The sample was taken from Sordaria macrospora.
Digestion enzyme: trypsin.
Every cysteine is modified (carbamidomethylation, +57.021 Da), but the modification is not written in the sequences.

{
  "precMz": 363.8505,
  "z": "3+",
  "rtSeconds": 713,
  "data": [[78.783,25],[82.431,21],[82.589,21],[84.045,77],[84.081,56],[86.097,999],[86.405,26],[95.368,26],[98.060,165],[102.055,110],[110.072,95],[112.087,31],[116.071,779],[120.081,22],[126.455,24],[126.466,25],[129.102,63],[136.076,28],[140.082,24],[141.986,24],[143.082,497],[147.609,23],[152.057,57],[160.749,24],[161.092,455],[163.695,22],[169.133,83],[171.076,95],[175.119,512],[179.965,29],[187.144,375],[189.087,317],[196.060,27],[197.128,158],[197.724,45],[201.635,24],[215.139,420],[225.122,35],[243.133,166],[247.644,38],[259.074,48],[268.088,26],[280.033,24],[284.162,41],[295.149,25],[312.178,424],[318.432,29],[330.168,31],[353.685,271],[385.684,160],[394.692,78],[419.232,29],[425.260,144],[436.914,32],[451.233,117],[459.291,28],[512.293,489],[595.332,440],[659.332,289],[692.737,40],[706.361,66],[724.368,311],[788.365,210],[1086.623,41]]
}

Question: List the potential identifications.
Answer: STLEM[+15.9949]SLHR (0.99)

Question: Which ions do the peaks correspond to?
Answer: 84.045 imm(E-H2O); 86.097 imm(L/I); 102.055 imm(E); 110.072 imm(H); 112.087 imm(R-NH3); 161.092 a2; 171.076 b2-H2O; 175.119 y1; 187.144 internal-TL-CO; 189.087 b2; 197.128 internal-TL-H2O; 215.139 internal-TL; 225.122 internal-LE-H2O; 243.133 internal-LE; 247.644 y4-H2O^2; 284.162 b3-H2O; 295.149 y2-NH3; 312.178 y2; 330.168 y5^2; 385.684 y6-H2O^2; 394.692 y6^2; 419.232 y7-CH4SO^2; 425.260 y3; 451.233 y7^2; 512.293 y4; 595.332 y5-CH4SO; 659.332 y5; 788.365 y6

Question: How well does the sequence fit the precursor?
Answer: The error is +1.1 ppm, given a calculated m/z of 363.8501.

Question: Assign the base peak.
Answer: m/z 86.097 is labelled imm(L/I), which refers to the immonium ion of leucine or isoleucine.